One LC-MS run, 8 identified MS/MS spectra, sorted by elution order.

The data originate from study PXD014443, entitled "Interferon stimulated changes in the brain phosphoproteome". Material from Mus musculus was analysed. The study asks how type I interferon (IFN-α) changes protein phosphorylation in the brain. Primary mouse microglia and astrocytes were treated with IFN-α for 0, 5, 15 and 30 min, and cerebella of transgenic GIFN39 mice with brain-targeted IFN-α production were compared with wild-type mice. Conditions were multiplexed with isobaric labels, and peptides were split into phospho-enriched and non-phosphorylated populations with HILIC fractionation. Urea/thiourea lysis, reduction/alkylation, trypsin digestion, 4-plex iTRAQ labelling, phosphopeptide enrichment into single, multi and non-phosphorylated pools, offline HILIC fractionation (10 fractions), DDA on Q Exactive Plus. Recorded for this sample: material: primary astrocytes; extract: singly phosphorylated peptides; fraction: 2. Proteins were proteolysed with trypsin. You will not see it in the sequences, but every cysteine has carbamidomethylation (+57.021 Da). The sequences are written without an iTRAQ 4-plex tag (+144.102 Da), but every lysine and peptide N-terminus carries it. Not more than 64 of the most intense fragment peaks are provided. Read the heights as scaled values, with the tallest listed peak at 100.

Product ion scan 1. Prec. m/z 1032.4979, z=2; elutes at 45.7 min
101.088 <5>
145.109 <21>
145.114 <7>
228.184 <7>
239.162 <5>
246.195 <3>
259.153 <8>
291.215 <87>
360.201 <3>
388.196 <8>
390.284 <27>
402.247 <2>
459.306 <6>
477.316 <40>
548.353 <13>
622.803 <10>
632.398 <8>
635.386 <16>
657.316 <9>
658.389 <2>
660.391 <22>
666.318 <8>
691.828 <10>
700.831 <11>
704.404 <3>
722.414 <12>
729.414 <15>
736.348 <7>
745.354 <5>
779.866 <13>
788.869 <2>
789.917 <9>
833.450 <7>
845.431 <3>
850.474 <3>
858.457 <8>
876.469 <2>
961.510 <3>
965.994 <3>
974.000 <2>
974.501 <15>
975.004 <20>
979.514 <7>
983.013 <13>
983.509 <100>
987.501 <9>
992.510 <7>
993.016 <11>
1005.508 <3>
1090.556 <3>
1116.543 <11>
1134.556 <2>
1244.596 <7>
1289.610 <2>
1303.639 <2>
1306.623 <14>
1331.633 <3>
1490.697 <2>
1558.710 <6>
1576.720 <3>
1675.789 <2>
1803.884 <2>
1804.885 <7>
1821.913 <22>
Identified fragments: 291.215 (y1+ +K) | 390.284 (y2+ +V) | 477.316 (y3+ +S) | 548.353 (y4+ +A) | 635.386 (y5+ +S) | 722.414 (y6+ +S) | 850.474 (y7+ +Q) | 979.514 (y8+ +E) | 259.153 (b1+ +N) | 388.196 (b2+ +E) | 660.391 (b3+ +K) | 459.306 (y3-H2O+) | 704.404 (y6-H2O+) | 833.450 (y7-NH3+) | 961.510 (y8-H2O+) | 1090.556 (y9-H2O+) | 1306.623 (y11-H3PO4+) | 789.917 (y12-H3PO4++) | 729.414 (b4-H3PO4+) | 858.457 (b5-H3PO4+) | 987.501 (b6-H3PO4+) | 1116.543 (b7-H3PO4+) | 1244.596 (b8-H3PO4+) | 622.803 (b8-H3PO4++) | 1331.633 (b9-H3PO4+) | 666.318 (b9-H3PO4++) | 745.354 (b11-H3PO4++) | 1576.720 (b12-H3PO4+) | 788.869 (b12-H3PO4++) | 1675.789 (b13-H3PO4+) | 360.201 (a2+) | 632.398 (a3+) | 983.509 (precursor-H3PO4++) | 402.247 (int(EK)) | 145.109 (cleaved tag)
Assignment: NEKS(ph)EEEQSSASVK
Posterior probability: 99%
From protein: Heterogeneous nuclear ribonucleoproteins C1/C2 (Hnrnpc, Q9Z204)

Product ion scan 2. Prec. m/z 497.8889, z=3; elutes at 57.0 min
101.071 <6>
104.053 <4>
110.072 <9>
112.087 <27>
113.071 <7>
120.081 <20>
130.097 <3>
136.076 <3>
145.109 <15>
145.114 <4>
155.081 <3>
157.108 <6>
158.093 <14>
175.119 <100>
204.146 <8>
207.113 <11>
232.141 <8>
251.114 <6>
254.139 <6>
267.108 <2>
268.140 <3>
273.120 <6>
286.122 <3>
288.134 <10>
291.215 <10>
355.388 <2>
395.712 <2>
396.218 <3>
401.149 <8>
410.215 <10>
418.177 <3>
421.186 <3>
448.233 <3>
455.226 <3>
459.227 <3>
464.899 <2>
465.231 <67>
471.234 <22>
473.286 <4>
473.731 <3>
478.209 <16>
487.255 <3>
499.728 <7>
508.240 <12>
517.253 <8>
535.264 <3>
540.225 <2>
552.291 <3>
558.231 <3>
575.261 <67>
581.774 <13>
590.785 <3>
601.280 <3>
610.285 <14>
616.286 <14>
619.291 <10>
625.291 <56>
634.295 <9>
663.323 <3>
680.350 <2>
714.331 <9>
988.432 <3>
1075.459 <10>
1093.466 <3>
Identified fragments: 175.119 (y1+ +R) | 421.186 (y3+ +MD) | 478.209 (y4+ +G) | 575.261 (y5+ +P) | 288.134 (y5++) | 473.731 (y8++ +SQR) | 232.141 (b1+ +S) | 157.108 (y1-H2O+) | 158.093 (y1-NH3+) | 273.120 (y2-NH3+) | 558.231 (y5-NH3+) | 714.331 (y6-NH3+) | 508.240 (y9-H3PO4++) | 581.774 (y10-H3PO4++) | 448.233 (b3-H3PO4+) | 535.264 (b4-H3PO4+) | 663.323 (b5-H3PO4+) | 410.215 (b6-H3PO4++) | 487.255 (b8-H3PO4++) | 610.285 (b10-H3PO4++) | 204.146 (a1+) | 465.231 (precursor-H3PO4+++) | 155.081 (int(PG)) | 286.122 (int(PGM)) | 401.149 (int(PGMD)) | 101.071 (imm(Q)) | 104.053 (imm(M)) | 112.087 (imm(R-NH3)) | 120.081 (imm(F)) | 145.109 (cleaved tag)
Assignment: SFS(ph)SQRPGMDR
Posterior probability: 95%
From protein: Protein PRRC2A (Prrc2a, Q7TSC1)

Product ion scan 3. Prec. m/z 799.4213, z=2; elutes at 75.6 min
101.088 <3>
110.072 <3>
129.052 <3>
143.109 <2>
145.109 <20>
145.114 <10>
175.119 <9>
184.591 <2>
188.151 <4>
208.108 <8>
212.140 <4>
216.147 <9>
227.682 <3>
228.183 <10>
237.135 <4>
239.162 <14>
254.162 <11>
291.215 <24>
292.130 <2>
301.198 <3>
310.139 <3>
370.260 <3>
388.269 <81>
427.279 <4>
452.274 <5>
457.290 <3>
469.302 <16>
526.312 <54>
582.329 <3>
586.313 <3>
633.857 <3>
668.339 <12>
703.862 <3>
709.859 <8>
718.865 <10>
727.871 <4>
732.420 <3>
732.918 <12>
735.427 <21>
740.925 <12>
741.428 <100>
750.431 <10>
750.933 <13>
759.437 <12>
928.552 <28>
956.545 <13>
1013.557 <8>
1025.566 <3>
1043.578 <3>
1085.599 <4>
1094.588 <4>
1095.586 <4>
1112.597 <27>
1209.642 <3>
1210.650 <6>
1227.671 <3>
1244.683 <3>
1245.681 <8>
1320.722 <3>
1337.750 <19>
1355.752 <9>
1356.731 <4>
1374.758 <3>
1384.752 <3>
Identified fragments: 291.215 (y1+ +K) | 388.269 (y2+ +P) | 216.147 (b1+ +A) | 469.302 (b3+ +PR) | 956.545 (b8+) | 1043.578 (b9+ +S) | 370.260 (y2-H2O+) | 457.290 (y3-H3PO4+) | 452.274 (b3-NH3+) | 1025.566 (b9-H2O+) | 1112.597 (b10-H3PO4+) | 1209.642 (b11-H3PO4+) | 188.151 (a1+) | 928.552 (a8+) | 750.431 (precursor-H3PO4++) | 292.130 (int(FGS)) | 145.109 (cleaved tag) | 750.933 (precursor-H3PO4++ isotope)
Assignment: APRPFGSVSS(ph)PK
Posterior probability: 99%
From protein: PDZ and LIM domain protein 5 (Pdlim5, Q8CI51)

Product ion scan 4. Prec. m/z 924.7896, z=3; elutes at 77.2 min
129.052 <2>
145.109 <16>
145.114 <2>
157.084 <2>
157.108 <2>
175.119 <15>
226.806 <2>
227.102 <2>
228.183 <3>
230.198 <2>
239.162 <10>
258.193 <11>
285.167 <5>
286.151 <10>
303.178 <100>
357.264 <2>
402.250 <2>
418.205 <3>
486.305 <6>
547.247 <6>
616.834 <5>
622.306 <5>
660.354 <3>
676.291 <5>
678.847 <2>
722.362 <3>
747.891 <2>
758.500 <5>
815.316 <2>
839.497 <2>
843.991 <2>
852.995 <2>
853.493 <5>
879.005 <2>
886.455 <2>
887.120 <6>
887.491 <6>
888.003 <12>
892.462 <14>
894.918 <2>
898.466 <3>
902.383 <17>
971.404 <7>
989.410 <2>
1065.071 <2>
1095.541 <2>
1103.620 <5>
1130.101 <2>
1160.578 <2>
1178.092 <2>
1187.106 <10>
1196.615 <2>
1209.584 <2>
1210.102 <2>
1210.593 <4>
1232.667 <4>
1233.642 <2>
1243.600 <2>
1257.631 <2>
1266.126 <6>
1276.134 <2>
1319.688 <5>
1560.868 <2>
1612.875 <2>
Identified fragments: 175.119 (y1+ +R) | 303.178 (y2+ +Q) | 418.205 (y3+ +D) | 547.247 (y4+ +E) | 676.291 (y5+ +E) | 902.383 (y7+ +PE) | 258.193 (b1+ +L) | 357.264 (b2+ +V) | 486.305 (b3+ +E) | 758.500 (b4+ +K) | 1178.092 (b16++) | 157.108 (y1-H2O+) | 285.167 (y2-H2O+) | 286.151 (y2-NH3+) | 971.404 (y8-H3PO4+) | 1243.600 (y9-H3PO4+) | 622.306 (y9-H3PO4++) | 678.847 (y10-H3PO4++) | 722.362 (y11-H3PO4++) | 843.991 (b11-NH3++) | 230.198 (a1+) | 227.102 (int(PE)) | 402.250 (int(EK)) | 145.109 (cleaved tag)
Assignment: LVEKESQESLKS(ph)PEEEDQR
Posterior probability: 99%
From protein: Nestin (Nes, Q6P5H2)

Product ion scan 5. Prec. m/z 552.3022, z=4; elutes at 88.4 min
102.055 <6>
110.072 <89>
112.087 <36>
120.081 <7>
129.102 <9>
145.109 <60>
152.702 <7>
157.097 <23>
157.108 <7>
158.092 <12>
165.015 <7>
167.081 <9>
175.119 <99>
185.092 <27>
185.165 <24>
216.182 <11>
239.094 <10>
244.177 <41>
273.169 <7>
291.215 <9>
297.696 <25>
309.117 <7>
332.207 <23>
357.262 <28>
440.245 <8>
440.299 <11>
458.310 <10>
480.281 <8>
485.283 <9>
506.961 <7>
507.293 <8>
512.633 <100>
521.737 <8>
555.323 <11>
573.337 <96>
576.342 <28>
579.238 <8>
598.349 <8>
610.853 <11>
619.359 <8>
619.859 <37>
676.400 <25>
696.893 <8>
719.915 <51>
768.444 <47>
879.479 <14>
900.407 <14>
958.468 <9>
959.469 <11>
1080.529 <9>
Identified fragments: 175.119 (y1+ +R) | 297.696 (y3++ +FK) | 244.177 (b1+ +V) | 357.262 (b2+ +I) | 458.310 (b3+ +T) | 573.337 (b4+ +D) | 157.108 (y1-H2O+) | 158.092 (y1-NH3+) | 332.207 (y4-H3PO4++) | 879.479 (y6-H3PO4+) | 440.245 (y6-H3PO4++) | 576.342 (y7-H3PO4++) | 619.859 (y8-H3PO4++) | 676.400 (y9-H3PO4++) | 719.915 (y10-H3PO4++) | 768.444 (y11-H3PO4++) | 440.299 (b3-H2O+) | 555.323 (b4-H2O+) | 216.182 (a1+) | 157.097 (int(PS-CO)) | 167.081 (int(PS-H2O)) | 185.092 (int(PS)) | 112.087 (imm(R-NH3)) | 120.081 (imm(F)) | 145.109 (cleaved tag)
Assignment: VITDPSLSKTDS(ph)FKR
Posterior probability: 98%
From protein: Dual E2 ubiquitin-conjugating enzyme/E3 ubiquitin-protein ligase BIRC6 (Birc6, O88738)

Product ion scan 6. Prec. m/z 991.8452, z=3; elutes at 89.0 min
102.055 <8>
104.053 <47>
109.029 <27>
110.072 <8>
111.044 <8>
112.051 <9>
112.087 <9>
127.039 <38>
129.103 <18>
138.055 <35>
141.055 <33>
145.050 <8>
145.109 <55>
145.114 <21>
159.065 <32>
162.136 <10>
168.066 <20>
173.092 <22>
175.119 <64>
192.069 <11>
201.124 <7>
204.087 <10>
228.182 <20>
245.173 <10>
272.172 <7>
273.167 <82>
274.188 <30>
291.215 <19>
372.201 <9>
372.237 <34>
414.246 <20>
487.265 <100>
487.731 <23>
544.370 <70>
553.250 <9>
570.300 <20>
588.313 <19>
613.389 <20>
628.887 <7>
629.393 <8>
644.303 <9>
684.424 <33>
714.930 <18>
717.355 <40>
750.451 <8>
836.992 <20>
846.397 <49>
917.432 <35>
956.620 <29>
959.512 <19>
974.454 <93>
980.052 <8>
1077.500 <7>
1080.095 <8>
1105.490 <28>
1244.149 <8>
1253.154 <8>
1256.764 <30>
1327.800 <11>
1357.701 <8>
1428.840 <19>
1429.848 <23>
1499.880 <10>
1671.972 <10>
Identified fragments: 175.119 (y1+ +R) | 544.370 (y3+ +PK) | 273.167 (b1+ +Q) | 372.237 (b2+ +V) | 487.265 (b3+ +D) | 588.313 (b4+ +T) | 717.355 (b5+ +E) | 846.397 (b6+ +E) | 917.432 (b7+ +A) | 974.454 (b8+ +G) | 1105.490 (b9+ +M) | 613.389 (y4-H3PO4+) | 684.424 (y5-H3PO4+) | 956.620 (y6-H3PO4+) | 1256.764 (y9-H3PO4+) | 628.887 (y9-H3PO4++) | 1327.800 (y10-H3PO4+) | 714.930 (y11-H3PO4++) | 1499.880 (y12-H3PO4+) | 750.451 (y12-H3PO4++) | 1671.972 (y14-H3PO4+) | 980.052 (y17-H3PO4++) | 1080.095 (y19-H3PO4++) | 570.300 (b4-H2O+) | 245.173 (a1+) | 1077.500 (a9+) | 173.092 (int(TA)) | 201.124 (int(VT)) | 102.055 (imm(E)) | 104.053 (imm(M)) | 112.087 (imm(R-NH3)) | 145.109 (cleaved tag) | 629.393 (y9-H3PO4++ isotope)
Assignment: QVDTEEAGMVTAATASNVKAS(ph)PKR
Posterior probability: 99%
From protein: PC4 and SFRS1-interacting protein (Psip1, Q99JF8)

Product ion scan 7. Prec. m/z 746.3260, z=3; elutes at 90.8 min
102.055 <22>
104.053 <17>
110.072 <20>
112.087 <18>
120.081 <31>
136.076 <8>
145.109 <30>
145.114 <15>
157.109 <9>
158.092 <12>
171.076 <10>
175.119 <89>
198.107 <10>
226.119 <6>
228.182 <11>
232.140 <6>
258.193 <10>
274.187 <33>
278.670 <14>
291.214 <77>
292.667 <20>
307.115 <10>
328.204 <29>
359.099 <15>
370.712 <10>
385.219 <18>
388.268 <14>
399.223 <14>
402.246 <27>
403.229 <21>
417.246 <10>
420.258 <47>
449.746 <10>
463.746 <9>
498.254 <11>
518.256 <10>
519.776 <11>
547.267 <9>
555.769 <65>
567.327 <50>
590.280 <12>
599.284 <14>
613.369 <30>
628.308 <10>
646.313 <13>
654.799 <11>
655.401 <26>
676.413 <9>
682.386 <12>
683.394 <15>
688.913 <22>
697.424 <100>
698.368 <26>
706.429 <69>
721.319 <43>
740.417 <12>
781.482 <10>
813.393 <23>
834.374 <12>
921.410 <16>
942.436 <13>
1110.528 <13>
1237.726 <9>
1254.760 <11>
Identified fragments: 291.214 (y1+ +K) | 420.258 (y2+ +E) | 567.327 (y3+ +F) | 698.368 (y4+ +M) | 813.393 (y5+ +D) | 942.436 (y6+ +E) | 292.667 (b4++) | 683.394 (b5+ +V) | 740.417 (b6+ +G) | 370.712 (b6++) | 399.223 (b7++ +G) | 463.746 (b8++ +E) | 274.187 (y1-NH3+) | 402.246 (y2-H2O+) | 403.229 (y2-NH3+) | 498.254 (b9-H3PO4++) | 1110.528 (b10-H3PO4+) | 555.769 (b10-H3PO4++) | 599.284 (b11-H3PO4++) | 721.319 (b13-H3PO4++) | 655.401 (a5+) | 102.055 (imm(E)) | 104.053 (imm(M)) | 112.087 (imm(R-NH3)) | 120.081 (imm(F)) | 145.109 (cleaved tag)
Assignment: REGPVGGES(ph)DSEDMFEK
Posterior probability: 99%
From protein: Microtubule cross-linking factor 1 (Mtcl1, Q3UHU5)

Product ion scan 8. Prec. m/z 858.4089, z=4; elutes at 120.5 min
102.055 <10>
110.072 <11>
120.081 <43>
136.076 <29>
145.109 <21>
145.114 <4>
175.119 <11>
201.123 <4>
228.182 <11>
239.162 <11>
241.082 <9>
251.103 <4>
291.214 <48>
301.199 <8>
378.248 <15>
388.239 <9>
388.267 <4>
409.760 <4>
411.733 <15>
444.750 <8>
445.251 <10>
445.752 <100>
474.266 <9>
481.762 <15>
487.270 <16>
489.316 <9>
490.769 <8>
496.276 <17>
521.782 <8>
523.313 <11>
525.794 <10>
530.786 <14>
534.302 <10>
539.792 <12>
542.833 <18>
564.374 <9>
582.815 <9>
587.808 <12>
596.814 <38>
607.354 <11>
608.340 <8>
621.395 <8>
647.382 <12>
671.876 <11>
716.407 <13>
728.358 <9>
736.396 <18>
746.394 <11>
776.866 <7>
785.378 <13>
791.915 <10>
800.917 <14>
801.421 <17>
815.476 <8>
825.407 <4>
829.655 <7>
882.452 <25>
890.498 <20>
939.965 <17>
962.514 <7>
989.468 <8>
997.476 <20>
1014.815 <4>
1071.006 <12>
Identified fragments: 291.214 (y1+ +K) | 534.302 (y3+ +NE) | 647.382 (y4+ +I) | 564.374 (b2+ +FK) | 621.395 (b3+ +G) | 388.239 (b5++ +PG) | 890.498 (b6+ +D) | 445.752 (b6++) | 496.276 (b7++ +T) | 539.792 (b8++ +S) | 596.814 (b9++ +N) | 785.378 (b12++ +FDD) | 716.407 (y5-H3PO4+) | 815.476 (y6-H3PO4+) | 542.833 (y8-H3PO4++) | 582.815 (y8-H2O++) | 607.354 (y9-H3PO4++) | 671.876 (y10-H3PO4++) | 736.396 (y11-H3PO4++) | 800.917 (y12-H3PO4++) | 882.452 (y13-H3PO4++) | 939.965 (y14-H3PO4++) | 997.476 (y15-H3PO4++) | 1071.006 (y16-H3PO4++) | 487.270 (b7-H2O++) | 530.786 (b8-H2O++) | 587.808 (b9-H2O++) | 776.866 (b12-NH3++) | 102.055 (imm(E)) | 120.081 (imm(F)) | 136.076 (imm(Y)) | 145.109 (cleaved tag) | 801.421 (y12-H3PO4++ isotope)
Assignment: FKGPGDTSNFDDYEEEEIRVS(ph)INEK
Posterior probability: 99%
From protein: cAMP-dependent protein kinase catalytic subunit alpha (Prkaca, P05132)